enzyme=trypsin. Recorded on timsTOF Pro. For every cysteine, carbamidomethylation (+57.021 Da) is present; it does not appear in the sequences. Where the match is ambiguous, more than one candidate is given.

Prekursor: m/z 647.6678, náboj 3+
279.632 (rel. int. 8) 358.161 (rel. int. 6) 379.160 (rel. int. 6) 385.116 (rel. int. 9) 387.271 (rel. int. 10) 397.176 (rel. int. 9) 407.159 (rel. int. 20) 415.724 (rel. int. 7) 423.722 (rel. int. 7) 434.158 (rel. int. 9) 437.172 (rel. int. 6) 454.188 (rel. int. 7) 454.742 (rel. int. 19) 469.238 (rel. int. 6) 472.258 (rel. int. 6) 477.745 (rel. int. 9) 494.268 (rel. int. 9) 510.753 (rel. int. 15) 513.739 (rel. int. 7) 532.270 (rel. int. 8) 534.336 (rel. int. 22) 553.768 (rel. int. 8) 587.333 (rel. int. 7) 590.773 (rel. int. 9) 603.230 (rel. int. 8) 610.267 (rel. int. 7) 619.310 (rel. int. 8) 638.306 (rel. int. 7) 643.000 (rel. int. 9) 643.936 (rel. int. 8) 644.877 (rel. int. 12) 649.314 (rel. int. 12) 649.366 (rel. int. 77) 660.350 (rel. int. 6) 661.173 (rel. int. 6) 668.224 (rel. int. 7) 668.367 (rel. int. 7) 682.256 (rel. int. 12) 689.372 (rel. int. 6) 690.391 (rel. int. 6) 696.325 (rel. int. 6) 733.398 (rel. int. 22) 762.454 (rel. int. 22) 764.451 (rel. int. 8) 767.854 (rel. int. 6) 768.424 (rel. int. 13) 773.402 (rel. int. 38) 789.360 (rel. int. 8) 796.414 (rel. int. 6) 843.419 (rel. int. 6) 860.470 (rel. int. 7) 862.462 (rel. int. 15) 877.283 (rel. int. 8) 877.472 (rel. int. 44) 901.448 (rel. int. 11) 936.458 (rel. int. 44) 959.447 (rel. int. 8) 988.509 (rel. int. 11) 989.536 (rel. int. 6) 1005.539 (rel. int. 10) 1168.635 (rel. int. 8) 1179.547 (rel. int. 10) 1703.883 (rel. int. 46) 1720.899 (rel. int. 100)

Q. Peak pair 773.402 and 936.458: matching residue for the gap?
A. The spacing of 163.056 matches tyrosine (Y), whose residue mass is 163.063.

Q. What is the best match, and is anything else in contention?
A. GYGERPIYQDLDFLVR
Conf.: 99%

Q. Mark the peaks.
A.
379.160 → a4
387.271 → y3
407.159 → b4
494.268 → y8-H2O++
534.336 → y4
638.306 → b11-NH3++
649.366 → y5
762.454 → y6
773.402 → b7
877.472 → y7
936.458 → b8
988.509 → y8-NH3
1005.539 → y8
1179.547 → b10
1703.883 → y14-NH3
1720.899 → y14

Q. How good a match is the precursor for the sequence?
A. Using the theoretical m/z of 647.6670, one obtains an error of +1.2 ppm.